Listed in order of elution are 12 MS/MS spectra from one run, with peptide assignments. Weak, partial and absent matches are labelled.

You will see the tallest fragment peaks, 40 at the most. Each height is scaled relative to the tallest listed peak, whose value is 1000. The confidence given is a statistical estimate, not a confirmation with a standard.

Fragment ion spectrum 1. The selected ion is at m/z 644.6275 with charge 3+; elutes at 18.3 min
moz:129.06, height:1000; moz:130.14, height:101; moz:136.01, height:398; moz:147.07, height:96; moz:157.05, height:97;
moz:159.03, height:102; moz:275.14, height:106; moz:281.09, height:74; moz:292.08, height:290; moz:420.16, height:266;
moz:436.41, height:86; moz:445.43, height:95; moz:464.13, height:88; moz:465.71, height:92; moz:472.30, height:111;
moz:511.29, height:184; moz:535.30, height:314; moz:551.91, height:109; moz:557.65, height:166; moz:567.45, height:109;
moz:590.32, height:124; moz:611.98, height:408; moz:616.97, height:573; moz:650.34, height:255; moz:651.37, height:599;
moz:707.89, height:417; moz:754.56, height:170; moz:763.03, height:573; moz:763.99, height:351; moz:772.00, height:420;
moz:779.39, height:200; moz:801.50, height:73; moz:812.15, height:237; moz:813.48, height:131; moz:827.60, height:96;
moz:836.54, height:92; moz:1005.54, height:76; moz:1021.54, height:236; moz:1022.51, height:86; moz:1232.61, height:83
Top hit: YKQLS[Phospho]PNGGQEDTRMK
Posterior probability: 98%
Other contenders: none
Ions assigned: 147.07 (y_1), 535.30 (y_4), 650.34 (y_5), 779.39 (y_6), 1021.54 (y_9), 511.29 (y_9++), 1232.61 (y_11), 616.97 (y_11++), 292.08 (b_2), 420.16 (b_3), 129.06 (y_1-H2O), 651.37 (y_12-H3PO4++), 707.89 (y_13-H3PO4++), 772.00 (y_14-H3PO4++), 275.14 (b_2-NH3), 813.48 (b_7-H3PO4), 464.13 (b_9-H3PO4++), 611.98 (precursor-H3PO4+++), 136.01 (imm Y), 1022.51 (y_9 isotope)

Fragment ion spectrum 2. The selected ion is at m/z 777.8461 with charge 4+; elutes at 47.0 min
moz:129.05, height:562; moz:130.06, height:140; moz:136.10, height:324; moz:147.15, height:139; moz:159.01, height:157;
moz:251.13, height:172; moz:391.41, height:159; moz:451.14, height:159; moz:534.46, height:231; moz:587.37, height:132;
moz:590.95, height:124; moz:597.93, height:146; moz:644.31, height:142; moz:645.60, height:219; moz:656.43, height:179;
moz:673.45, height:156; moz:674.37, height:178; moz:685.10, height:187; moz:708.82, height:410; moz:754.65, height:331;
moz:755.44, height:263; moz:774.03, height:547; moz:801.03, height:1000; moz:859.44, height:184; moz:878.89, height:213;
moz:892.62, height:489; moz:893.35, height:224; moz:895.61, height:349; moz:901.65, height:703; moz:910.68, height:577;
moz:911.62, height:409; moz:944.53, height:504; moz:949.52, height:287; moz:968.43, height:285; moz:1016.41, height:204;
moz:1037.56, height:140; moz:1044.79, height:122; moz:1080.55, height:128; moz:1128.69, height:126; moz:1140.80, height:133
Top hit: DYKELEEEHN[Deamidated]GYPSEAEADQALRDGNK
Posterior probability: 80%
Other contenders: none
Ions assigned: 147.15 (y_1), 1016.41 (y_9), 644.31 (y_12++), 708.82 (y_13++), 801.03 (y_15++), 534.46 (y_15+++), 910.68 (y_17++), 968.43 (y_18++), 944.53 (y_25+++), 587.37 (b_9++), 673.45 (b_11++), 754.65 (b_12++), 129.05 (y_1-H2O), 251.13 (a_2), 901.65 (y_8 or y_24+++), 136.10 (imm Y)

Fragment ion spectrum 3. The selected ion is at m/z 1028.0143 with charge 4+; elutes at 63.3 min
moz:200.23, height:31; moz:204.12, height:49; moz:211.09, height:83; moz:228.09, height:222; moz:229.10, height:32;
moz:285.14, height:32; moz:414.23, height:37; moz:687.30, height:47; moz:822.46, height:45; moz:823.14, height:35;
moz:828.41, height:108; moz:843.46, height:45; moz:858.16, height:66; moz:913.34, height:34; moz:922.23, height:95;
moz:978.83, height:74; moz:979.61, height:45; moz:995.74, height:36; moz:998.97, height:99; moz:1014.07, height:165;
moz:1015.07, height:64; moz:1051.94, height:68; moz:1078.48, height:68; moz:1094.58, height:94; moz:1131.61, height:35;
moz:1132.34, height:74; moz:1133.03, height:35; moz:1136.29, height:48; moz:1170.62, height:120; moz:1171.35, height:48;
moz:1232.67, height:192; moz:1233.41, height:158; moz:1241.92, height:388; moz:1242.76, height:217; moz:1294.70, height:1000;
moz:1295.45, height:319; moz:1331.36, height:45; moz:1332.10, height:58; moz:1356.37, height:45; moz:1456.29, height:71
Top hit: VQGEADDLEIKAQTQPDDQAIQAGSTQGLQEGVLVRDGK at M+1
Posterior probability: 45%
Other contenders: VQGEADDLEIKAQTQPDDQ[Deamidated]AIQAGSTQGLQEGVLVRDGK (25%); VQGEADDLEIKAQTQPDDQAIQ[Deamidated]AGSTQGLQEGVLVRDGK (5%)
Ions assigned (first sequence): 204.12 (y_2), 843.46 (y_8), 858.16 (y_17++), 922.23 (y_18++), 978.83 (y_19++), 1014.07 (y_20++), 1241.92 (y_24++), 1356.37 (y_26++), 1094.58 (y_31+++), 1294.70 (y_37+++), 228.09 (b_2), 285.14 (b_3), 414.23 (b_4), 828.41 (b_8), 1233.41 (b_23++), 211.09 (b_2-NH3), 200.23 (a_2), 1170.62 (a_11 or y_33+++), 1232.67 (y_35+++ or y_24-H2O++)

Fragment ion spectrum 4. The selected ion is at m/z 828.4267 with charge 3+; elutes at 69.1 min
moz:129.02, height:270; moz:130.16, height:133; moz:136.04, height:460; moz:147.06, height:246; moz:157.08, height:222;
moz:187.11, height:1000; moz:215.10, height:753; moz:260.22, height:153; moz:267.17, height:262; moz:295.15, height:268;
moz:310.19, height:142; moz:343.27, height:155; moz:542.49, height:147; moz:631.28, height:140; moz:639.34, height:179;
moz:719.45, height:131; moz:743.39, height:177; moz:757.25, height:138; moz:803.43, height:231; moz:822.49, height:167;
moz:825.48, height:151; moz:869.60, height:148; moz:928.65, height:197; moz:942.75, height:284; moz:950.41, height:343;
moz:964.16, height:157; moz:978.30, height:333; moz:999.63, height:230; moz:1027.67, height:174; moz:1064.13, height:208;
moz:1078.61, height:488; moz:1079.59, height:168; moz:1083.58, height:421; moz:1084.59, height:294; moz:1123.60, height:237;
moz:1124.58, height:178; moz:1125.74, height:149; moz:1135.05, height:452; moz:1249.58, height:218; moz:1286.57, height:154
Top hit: TLITVAHTDGN[Deamidated]YLGNSWHEILK
Posterior probability: 50%
Other contenders: TLITVAHTDGNYLGN[Deamidated]SWHEILK (20%); TLITVAHTDGNYLGNSWHEILK at M+1 (20%)
Ions assigned (first sequence): 147.06 (y_1), 260.22 (y_2), 639.34 (y_5), 825.48 (y_6), 1083.58 (y_9), 542.49 (y_9++), 942.75 (y_16++), 978.30 (y_17++), 1078.61 (y_19++), 1135.05 (y_20++), 215.10 (b_2), 129.02 (y_1-H2O), 310.19 (b_3-H2O), 187.11 (a_2), 757.25 (y_20+++ or y_13-H2O++), 822.49 (precursor-H2O+++), 136.04 (imm Y), 1084.59 (y_9 isotope)

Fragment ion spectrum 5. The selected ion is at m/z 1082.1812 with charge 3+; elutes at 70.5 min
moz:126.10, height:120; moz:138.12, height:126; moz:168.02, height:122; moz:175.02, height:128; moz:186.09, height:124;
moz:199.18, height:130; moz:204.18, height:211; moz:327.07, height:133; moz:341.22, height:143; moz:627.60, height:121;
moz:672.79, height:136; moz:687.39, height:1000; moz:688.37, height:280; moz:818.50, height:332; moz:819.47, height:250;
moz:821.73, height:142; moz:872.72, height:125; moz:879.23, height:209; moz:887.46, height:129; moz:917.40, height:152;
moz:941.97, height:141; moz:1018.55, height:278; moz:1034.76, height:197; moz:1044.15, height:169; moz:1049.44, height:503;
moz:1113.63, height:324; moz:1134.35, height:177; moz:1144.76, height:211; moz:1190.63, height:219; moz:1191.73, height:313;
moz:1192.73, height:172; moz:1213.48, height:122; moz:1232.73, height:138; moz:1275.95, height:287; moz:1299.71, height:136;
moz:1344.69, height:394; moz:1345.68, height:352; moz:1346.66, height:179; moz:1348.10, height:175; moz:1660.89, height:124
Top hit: AADGPGDRFIIGESQAGEQ[Deamidated]PTQTVMPGQVMR
Posterior probability: 45%
Other contenders: AADGPGDRFIIGESQ[Deamidated]AGEQPTQTVMPGQVMR (25%); AADGPGDRFIIGESQAGEQPTQTVMPGQVMR at M+1 (10%); AADGPGDRFIIGESQAGEQPTQ[Deamidated]TVMPGQVMR (5%)
Ions assigned (first sequence): 175.02 (y_1), 687.39 (y_6), 818.50 (y_7), 917.40 (y_8), 1018.55 (y_9), 1344.69 (y_12), 672.79 (y_12++), 887.46 (b_9), 1113.63 (b_11), 1299.71 (b_13), 126.10 (b_2-NH3), 941.97 (b_19-H2O++), 1348.10 (b_27-H2O++ or b_27-NH3++), 688.37 (y_6 isotope), 1345.68 (y_12 isotope)

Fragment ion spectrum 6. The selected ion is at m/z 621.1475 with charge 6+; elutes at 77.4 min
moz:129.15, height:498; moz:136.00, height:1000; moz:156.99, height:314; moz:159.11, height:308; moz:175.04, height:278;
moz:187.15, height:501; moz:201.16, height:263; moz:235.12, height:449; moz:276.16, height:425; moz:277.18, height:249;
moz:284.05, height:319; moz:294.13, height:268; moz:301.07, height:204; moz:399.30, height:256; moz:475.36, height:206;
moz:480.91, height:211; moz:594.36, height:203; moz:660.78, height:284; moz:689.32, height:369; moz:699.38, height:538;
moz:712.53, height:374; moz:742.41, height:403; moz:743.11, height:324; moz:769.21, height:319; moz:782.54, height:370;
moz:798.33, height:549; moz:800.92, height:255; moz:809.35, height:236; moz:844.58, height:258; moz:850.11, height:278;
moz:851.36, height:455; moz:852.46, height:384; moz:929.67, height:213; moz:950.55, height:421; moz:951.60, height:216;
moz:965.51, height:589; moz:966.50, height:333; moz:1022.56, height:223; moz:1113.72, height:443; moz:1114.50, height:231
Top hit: YVTLSSNGFLLYHPSINDYIHSTHGKEMDLLR at M+1
Posterior probability: 55%
Other contenders: none
Ions assigned: 175.04 (y_1), 201.16 (y_3++), 712.53 (y_12++), 1113.72 (y_19++), 743.11 (y_19+++), 235.12 (a_2), 136.00 (imm Y)

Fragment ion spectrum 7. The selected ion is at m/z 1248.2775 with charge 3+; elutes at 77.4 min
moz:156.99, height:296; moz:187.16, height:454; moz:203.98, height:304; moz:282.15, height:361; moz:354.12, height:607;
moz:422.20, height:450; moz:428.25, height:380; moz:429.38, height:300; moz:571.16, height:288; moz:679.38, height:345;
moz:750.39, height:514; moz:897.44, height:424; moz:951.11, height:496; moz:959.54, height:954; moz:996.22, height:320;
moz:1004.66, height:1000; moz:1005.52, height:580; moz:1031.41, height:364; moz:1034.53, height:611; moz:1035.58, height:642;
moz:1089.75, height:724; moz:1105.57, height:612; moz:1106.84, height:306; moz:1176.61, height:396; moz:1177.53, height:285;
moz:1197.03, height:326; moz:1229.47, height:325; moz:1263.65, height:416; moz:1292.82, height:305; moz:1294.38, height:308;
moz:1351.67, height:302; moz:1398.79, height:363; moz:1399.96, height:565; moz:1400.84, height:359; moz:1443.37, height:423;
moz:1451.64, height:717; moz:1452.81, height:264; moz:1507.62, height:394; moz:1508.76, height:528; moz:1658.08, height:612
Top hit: LSVQSNVESPLMHEGSEPQQITSSAAGNLAGSITACK at M+1
Posterior probability: 85%
Other contenders: none
Ions assigned: 422.20 (y_4), 679.38 (y_7), 750.39 (y_8), 1034.53 (y_11), 1105.57 (y_12), 1176.61 (y_13), 1263.65 (y_14), 1451.64 (y_16), 959.54 (y_20++), 1229.47 (y_25++), 1294.38 (y_26++), 1399.96 (y_28++), 1443.37 (y_29++), 1507.62 (y_30++), 1658.08 (y_33++), 428.25 (b_4), 1089.75 (b_20++), 1197.03 (b_22++), 282.15 (b_3-H2O), 1177.53 (y_13 isotope), 1452.81 (y_16 isotope)

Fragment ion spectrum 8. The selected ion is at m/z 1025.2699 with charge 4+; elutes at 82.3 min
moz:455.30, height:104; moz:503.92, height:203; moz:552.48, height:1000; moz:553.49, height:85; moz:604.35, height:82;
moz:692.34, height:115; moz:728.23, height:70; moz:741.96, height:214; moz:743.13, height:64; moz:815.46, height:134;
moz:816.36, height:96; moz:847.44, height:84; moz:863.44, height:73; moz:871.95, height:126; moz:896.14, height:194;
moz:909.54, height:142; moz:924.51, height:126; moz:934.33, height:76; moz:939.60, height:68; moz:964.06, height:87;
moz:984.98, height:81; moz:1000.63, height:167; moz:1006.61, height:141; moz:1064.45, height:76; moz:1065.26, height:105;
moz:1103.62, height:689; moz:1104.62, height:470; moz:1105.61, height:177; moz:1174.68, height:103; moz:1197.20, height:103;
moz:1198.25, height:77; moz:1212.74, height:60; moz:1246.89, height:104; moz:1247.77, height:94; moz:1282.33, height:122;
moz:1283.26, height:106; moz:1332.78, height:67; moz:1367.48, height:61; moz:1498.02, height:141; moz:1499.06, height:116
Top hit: RQAFTPSSTM[Oxidation]MEVFLQEKPPAVATSTAAPPPPSSPLPSK at M+1
Posterior probability: 75%
Other contenders: RQAFTPSSTM[Oxidation]MEVFLQ[Deamidated]EKPPAVATSTAAPPPPSSPLPSK (10%)
Ions assigned (first sequence): 909.54 (y_9), 455.30 (y_9++), 1006.61 (y_10), 503.92 (y_10++), 1103.62 (y_11), 552.48 (y_11++), 1174.68 (y_12), 604.35 (b_5), 692.34 (b_12++), 741.96 (b_13++), 815.46 (b_14++), 871.95 (b_15++), 1000.63 (b_17++), 1064.45 (b_18++), 1197.20 (b_21++), 1246.89 (b_22++), 1282.33 (b_23++), 1332.78 (b_24++), 1498.02 (b_28++), 1367.48 (b_25-H2O++), 847.44 (a_8), 1104.62 (y_11 isotope)

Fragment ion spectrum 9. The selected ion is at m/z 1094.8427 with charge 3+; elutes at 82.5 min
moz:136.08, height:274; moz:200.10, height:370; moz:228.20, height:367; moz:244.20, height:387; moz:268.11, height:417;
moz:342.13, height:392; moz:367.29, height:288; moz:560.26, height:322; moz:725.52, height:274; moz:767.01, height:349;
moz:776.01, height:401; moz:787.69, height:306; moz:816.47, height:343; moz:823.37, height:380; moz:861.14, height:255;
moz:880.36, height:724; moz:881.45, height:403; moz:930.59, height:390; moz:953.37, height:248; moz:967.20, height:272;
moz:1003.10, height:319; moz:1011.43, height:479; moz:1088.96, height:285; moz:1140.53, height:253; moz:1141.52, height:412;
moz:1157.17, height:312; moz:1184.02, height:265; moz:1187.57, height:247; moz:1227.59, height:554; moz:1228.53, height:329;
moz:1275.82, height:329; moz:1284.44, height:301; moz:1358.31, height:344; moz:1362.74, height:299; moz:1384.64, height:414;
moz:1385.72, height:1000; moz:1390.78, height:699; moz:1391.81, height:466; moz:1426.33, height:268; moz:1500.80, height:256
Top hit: ATNPFVNRESAEFSVLEYSEMGSSFNGSPK at M+1
Posterior probability: 90%
Other contenders: none
Ions assigned: 244.20 (y_2), 823.37 (y_8), 880.36 (y_9), 1011.43 (y_10), 1140.53 (y_11), 1227.59 (y_12), 967.20 (y_26+++), 1187.57 (b_11), 776.01 (b_14++), 1390.78 (b_25++), 816.47 (b_15-H2O++ or y_15++), 136.08 (imm Y), 881.45 (y_9 isotope), 1228.53 (y_12 isotope)

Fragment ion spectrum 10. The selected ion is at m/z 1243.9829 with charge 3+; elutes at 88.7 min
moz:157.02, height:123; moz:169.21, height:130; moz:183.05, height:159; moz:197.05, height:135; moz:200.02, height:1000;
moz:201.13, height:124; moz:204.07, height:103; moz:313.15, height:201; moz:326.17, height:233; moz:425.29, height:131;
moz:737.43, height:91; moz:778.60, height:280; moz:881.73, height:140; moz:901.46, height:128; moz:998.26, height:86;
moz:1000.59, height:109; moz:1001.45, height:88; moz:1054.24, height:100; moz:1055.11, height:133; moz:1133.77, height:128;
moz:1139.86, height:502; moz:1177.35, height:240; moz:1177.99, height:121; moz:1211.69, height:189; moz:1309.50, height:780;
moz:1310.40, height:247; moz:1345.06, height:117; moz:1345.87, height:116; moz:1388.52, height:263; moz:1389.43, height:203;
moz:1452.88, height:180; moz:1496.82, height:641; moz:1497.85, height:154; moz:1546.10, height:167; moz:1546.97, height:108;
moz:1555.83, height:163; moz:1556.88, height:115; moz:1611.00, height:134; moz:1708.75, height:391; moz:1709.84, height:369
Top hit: AQIPVEVSESAPVGTRIPLEVPVDEDVGAN[Deamidated]GLQSVR at M+1
Posterior probability: 80%
Other contenders: AQIPVEVSESAPVGTRIPLEVPVDEDVGANGLQ[Deamidated]SVR at M+1 (5%)
Ions assigned (first sequence): 1211.69 (y_23++), 1309.50 (y_25++), 1345.06 (y_26++), 1388.52 (y_27++), 1496.82 (y_29++), 1546.10 (y_30++), 1611.00 (y_31++), 1708.75 (y_33++), 1139.86 (y_33+++), 1177.35 (y_34+++), 200.02 (b_2), 313.15 (b_3), 737.43 (b_7), 183.05 (b_2-NH3), 157.02 (y_1-H2O or b_3++), 998.26 (y_19++ or y_29+++)

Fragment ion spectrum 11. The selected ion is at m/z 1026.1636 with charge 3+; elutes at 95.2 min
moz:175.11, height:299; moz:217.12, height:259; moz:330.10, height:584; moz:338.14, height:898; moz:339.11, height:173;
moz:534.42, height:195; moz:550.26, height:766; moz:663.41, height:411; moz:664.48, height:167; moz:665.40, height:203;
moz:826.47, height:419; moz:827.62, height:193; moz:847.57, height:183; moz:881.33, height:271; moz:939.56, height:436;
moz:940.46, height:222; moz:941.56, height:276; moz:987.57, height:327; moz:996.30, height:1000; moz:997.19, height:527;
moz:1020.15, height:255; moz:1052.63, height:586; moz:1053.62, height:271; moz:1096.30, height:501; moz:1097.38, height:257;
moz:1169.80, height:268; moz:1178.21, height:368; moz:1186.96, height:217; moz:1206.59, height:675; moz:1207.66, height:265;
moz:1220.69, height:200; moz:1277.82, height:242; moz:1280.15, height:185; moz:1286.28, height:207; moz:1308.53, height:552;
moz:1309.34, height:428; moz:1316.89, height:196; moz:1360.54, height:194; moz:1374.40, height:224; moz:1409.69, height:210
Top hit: TDLMGFGYSLPDQNKGN[Deamidated]NALLYIPDYR
Posterior probability: 55%
Other contenders: TDLMGFGYSLPDQNKGNN[Deamidated]ALLYIPDYR (30%); TDLMGFGYSLPDQN[Deamidated]KGNNALLYIPDYR (5%)
Too few site-determining ions to place the modification firmly.
Ions assigned (first sequence): 175.11 (y_1), 338.14 (y_2), 550.26 (y_4), 663.41 (y_5), 826.47 (y_6), 939.56 (y_7), 1052.63 (y_8), 1409.69 (y_12), 996.30 (y_17++), 1096.30 (y_19++), 1178.21 (y_20++), 1206.59 (y_21++), 1280.15 (y_22++), 1308.53 (y_23++), 1374.40 (y_24++), 217.12 (b_2), 330.10 (b_3), 665.40 (b_6), 1220.69 (y_10-NH3), 987.57 (y_17-H2O++), 1020.15 (precursor-H2O+++), 664.48 (y_5 isotope), 827.62 (y_6 isotope), 940.46 (y_7 isotope), 1053.62 (y_8 isotope)

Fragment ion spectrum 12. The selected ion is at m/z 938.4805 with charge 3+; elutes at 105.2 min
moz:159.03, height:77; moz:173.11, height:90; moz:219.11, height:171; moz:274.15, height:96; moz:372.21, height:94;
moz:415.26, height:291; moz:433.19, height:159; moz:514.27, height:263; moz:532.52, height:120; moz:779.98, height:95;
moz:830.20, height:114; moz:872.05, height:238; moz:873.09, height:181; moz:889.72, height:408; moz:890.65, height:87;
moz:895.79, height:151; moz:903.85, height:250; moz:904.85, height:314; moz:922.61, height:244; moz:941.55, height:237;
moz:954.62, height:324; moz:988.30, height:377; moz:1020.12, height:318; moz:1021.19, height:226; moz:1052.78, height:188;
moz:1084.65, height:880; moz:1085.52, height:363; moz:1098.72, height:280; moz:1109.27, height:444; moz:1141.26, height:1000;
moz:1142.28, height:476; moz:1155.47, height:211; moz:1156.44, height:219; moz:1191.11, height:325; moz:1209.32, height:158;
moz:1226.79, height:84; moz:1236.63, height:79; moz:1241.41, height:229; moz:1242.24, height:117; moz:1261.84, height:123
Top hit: AFITVLEMTPVLGTEIINYRDGM[Oxidation]GR at M+1
Posterior probability: 30%
Other contenders: AFITVLEMTPVLGTEIIN[Deamidated]YRDGM[Oxidation]GR (5%)
Ions assigned (first sequence): 903.85 (y_16++), 954.62 (y_17++), 1020.12 (y_18++), 1084.65 (y_19++), 1141.26 (y_20++), 1241.41 (y_22++), 219.11 (b_2), 433.19 (b_4), 532.52 (b_5), 415.26 (b_4-H2O), 514.27 (b_5-H2O)

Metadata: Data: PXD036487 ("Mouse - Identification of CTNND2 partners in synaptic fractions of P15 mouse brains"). Sample source (organism): Mus musculus. Recorded for this sample: strain: Swiss; material: brain synaptic membrane fraction; time: postnatal day 15. Digestion enzyme: trypsin. How were the spectra acquired? On Orbitrap Fusion, using HCD. MS2 resolution: low (0.5 m/z tolerance).